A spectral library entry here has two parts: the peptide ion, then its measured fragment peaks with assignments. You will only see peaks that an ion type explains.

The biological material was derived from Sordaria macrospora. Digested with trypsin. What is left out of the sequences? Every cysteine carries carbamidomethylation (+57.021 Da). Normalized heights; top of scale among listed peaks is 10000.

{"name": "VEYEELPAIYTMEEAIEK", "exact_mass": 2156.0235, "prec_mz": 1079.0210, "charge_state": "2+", "m_z": [169.097, 201.123, 229.118, 241.082, 243.135, 247.106, 259.092, 265.118, 275.103, 276.155, 282.181, 293.113, 354.166, 372.178, 392.181, 404.144, 422.156, 460.277, 521.225, 535.243, 551.195, 622.271, 650.264, 763.350, 849.395, 950.443, 1113.515, 1226.597, 1227.591, 1297.626, 1377.669, 1394.682, 1507.777, 1636.799, 1637.802], "relInt": [241, 527, 1467, 274, 253, 158, 854, 503, 340, 208, 334, 1641, 330, 615, 585, 464, 2532, 293, 676, 659, 790, 179, 1013, 378, 166, 662, 1783, 329, 426, 461, 237, 10000, 1013, 266, 325], "ion": ["internal PA", "a2", "b2", "internal EE-H2O", "internal EL", "internal YT-H2O", "internal EE", "internal YT", "internal EY-H2O", "y2", "internal LPA", "internal EY", "internal EEL-H2O", "internal EEL", "b3", "internal EYE-H2O", "internal EYE", "y4", "b4", "internal YEEL", "internal EYEE", "a5", "b5", "b6", "y7", "y8", "y9", "y10", "y10 isotope", "y11", "y12-NH3", "y12", "y13", "y14", "y14 isotope"]}
ID confidence: confident

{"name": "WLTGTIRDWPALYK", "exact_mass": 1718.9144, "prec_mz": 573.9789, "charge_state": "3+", "m_z": [129.102, 130.086, 136.076, 147.113, 159.092, 169.097, 187.144, 215.140, 272.175, 282.181, 292.165, 300.170, 310.175, 423.260, 556.773, 591.345, 660.360, 710.884, 767.425, 777.425, 943.485, 1280.641], "relInt": [3509, 3033, 5369, 4351, 10000, 443, 281, 201, 8015, 414, 1153, 1333, 6753, 1387, 233, 2172, 1088, 4700, 2626, 1511, 550, 504], "ion": ["y1-H2O", "y1-NH3", "imm(Y)", "y1", "imm(W)", "internal PA", "internal LT-CO", "internal LT", "a2", "internal PAL", "y2-H2O", "b2", "y2", "y3", "b9-NH3 2+", "y5", "y11 2+", "y12 2+", "y13 2+", "y6", "b8", "b11-NH3"]}
ID confidence: confident

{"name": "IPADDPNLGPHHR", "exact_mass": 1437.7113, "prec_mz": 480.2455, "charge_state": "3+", "m_z": [110.071, 141.102, 169.097, 171.112, 175.119, 183.149, 187.071, 211.143, 212.103, 225.122, 273.648, 284.123, 302.099, 302.159, 312.178, 325.187, 358.702, 399.151, 449.237, 512.235, 546.290, 570.763, 603.310, 605.788, 606.279, 610.246, 616.317, 654.318, 663.323, 695.333, 716.396, 723.331, 830.443, 910.466, 927.490, 1228.575, 1325.632], "relInt": [365, 1434, 930, 166, 1455, 538, 124, 356, 833, 133, 524, 706, 170, 425, 993, 279, 383, 2418, 307, 207, 2312, 231, 4412, 157, 262, 1334, 162, 116, 1521, 121, 1326, 406, 968, 1288, 10000, 3450, 6562], "ion": ["imm(H)", "internal PA-CO", "internal PA", "internal LG", "y1", "a2", "internal AD", "b2", "internal PN", "y3 2+", "y4 2+", "internal PAD", "internal ADD", "y5 2+", "y2", "internal PNL", "y6 2+", "internal PADD", "y3", "b5", "y4", "y10-NH3 2+", "y5", "y11-H2O 2+", "y11-NH3 2+", "internal PADDPN", "internal PNLGPH", "y12-H2O 2+", "y12 2+", "a7", "y6", "b7", "y7", "y8-NH3", "y8", "y11", "y12"]}
ID confidence: confident

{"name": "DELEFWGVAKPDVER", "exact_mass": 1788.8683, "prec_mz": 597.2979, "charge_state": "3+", "m_z": [159.092, 175.119, 200.139, 213.087, 215.138, 217.082, 243.134, 244.109, 245.076, 306.158, 334.154, 343.174, 358.161, 390.200, 391.173, 403.229, 520.218, 578.806, 615.308, 716.868, 743.400, 764.391, 814.442, 913.502, 970.534, 1156.618, 1303.673], "relInt": [2820, 2769, 1152, 420, 1677, 9844, 3301, 687, 9966, 929, 656, 546, 719, 464, 1133, 3167, 365, 871, 10000, 605, 2805, 1819, 9526, 1288, 6709, 561, 3110], "ion": ["imm(W)", "y1", "internal AK", "internal PD", "internal EL-CO", "a2", "internal EL", "internal WG", "b2", "internal FW-CO", "internal FW", "internal WGV", "b3", "internal LEF", "internal FWG", "y3", "internal EFWG", "y10 2+", "y5", "y12 2+", "y6", "y13-H2O 2+", "y7", "y8", "y9", "y10", "y11"]}
ID confidence: confident